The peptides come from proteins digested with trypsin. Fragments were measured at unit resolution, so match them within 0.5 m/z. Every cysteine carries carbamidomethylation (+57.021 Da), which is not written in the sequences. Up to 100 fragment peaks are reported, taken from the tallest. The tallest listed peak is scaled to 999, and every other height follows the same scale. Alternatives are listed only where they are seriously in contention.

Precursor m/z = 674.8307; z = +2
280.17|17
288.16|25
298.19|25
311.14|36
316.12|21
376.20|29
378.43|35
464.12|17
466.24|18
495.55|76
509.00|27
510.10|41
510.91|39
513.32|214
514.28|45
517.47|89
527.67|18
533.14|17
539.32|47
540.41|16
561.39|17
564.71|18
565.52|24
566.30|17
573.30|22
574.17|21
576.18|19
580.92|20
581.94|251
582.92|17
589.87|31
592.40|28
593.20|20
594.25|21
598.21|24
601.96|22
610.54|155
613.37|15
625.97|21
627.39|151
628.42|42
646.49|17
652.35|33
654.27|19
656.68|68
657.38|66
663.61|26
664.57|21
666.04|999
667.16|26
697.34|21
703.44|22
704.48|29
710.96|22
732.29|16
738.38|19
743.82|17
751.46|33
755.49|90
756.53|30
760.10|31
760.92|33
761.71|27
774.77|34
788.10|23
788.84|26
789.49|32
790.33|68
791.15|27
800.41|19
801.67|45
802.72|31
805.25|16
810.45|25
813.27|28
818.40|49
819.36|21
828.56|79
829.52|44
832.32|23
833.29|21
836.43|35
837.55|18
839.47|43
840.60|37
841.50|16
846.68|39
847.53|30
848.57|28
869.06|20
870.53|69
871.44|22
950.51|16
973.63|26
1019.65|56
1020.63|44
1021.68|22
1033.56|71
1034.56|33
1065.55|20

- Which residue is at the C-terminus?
  The residue is arginine (R).

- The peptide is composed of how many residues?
  The peptide is 11 residues long.

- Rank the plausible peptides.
  - EWYDKNPGAIR 99%

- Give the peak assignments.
  298.19 (b2-H2O), 316.12 (b2), 513.32 (y5), 514.28 (y5 iso1), 517.47 (y9^2), 594.25 (b4), 610.54 (y10^2), 627.39 (y6), 628.42 (y6 iso1), 666.04 (parent-H2O^2), 755.49 (y7), 756.53 (y7 iso1), 818.40 (b6-H2O), 836.43 (b6), 837.55 (b6 iso1), 870.53 (y8), 871.44 (y8 iso1)

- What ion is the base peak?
  m/z 666.04: parent-H2O^2, the whole peptide after loss of water.

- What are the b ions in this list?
  b2, b4 and b6.

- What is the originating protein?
  Uncharacterized protein (CHLRE_14g630847v5, A8IUU3), residues 236 to 246.

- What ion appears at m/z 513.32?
  mz=513.32; ion=y5; description=the last 5 residues (PGAIR), charge 1+